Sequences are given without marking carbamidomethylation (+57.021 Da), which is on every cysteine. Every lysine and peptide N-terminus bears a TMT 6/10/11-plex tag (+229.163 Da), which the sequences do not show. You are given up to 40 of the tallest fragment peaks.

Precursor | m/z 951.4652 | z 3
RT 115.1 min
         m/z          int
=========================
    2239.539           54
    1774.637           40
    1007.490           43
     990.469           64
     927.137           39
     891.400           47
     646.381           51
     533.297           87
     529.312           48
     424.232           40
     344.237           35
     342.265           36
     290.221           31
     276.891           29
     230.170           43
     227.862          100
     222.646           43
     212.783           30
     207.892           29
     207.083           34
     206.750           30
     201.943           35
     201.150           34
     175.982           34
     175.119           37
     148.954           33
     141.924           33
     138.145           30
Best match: MTAINSCIEVDLTGQVCSDSIGPR (90%)
Chemical formula: C114[13C]4H199N32[15N]O42S3; Calculated mass: 2851.3717 Da; Precursor error: +0.7 ppm; Intensity explained: 35%; Bonds covered: 7 of 23; Protein match: GM14349p (anon-WO0153538.36, Q9VAC1); Position in protein: 346-369; Species: Drosophila melanogaster; Neutral mass: 2851.374 Da; Residues the ladder does not order: M1-A3, N5-C7, I8-Q15, C17-D19, S20-P23
Fragment annotation: 175.119 is y1 | 230.170 is cleaved tag | 529.312 is y5 | 533.297 is b3 | 646.381 is b4 | 891.400 is y8 | 990.469 is y9 | 1007.490 is b7

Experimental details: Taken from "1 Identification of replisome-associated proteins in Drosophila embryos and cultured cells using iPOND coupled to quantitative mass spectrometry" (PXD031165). The sample was taken from Drosophila melanogaster. Digestion of the proteins employed trypsin. Fragmentation was done with HCD.